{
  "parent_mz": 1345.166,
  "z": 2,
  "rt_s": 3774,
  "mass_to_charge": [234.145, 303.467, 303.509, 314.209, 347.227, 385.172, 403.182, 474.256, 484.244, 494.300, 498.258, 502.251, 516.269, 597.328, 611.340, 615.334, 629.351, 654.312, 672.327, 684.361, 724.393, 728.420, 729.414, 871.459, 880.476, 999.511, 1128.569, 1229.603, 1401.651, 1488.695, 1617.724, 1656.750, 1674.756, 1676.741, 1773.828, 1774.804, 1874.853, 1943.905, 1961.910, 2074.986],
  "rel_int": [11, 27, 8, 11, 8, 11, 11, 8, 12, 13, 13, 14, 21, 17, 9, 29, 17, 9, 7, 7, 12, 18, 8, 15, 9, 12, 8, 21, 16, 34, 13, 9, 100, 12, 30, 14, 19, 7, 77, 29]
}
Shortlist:
1) VSDSLLISTVGESGDTEQFTEFISK (99%)
Modified residues: none | Calculated mass: 2688.3018 Da | Intensity explained: 76% | Protein's organism: Drosophila melanogaster | Residues whose order the peaks leave open: V1-L5, G14-D15, T20-E21, S24-K25
Assigned peaks: 234.145 -> y2 | 314.209 -> internal SLL | 347.227 -> y3 | 403.182 -> internal SDSL | 474.256 -> a5 | 484.244 -> b5-18 | 494.300 -> y4 | 502.251 -> b5 | 597.328 -> b6-18 | 615.334 -> b6 | 724.393 -> y6 | 728.420 -> b7 | 871.459 -> y7 | 999.511 -> y8 | 1128.569 -> y9 | 1229.603 -> y10 | 1401.651 -> y12 | 1488.695 -> y13 | 1617.724 -> y14 | 1656.750 -> y15-18 | 1674.756 -> y15 | 1773.828 -> y16 | 1874.853 -> y17 | 1943.905 -> y18-18 | 1961.910 -> y18 | 2074.986 -> y19

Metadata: Derived from Drosophila melanogaster. The study examines how synthetic foldamers that mimic double-stranded DNA affect the chromatin-bound proteome, with a focus on interference with the origin recognition complex. Drosophila cells were grown with 10 µM foldamer or without foldamer for 48 h, then separated into subcellular fractions for proteomic comparison. Experimental condition: material: cultured cells; medium: Schneider's Drosophila medium; time: 48 h. The proteins were cleaved with trypsin. Acquisition: HCD on Q Exactive HF.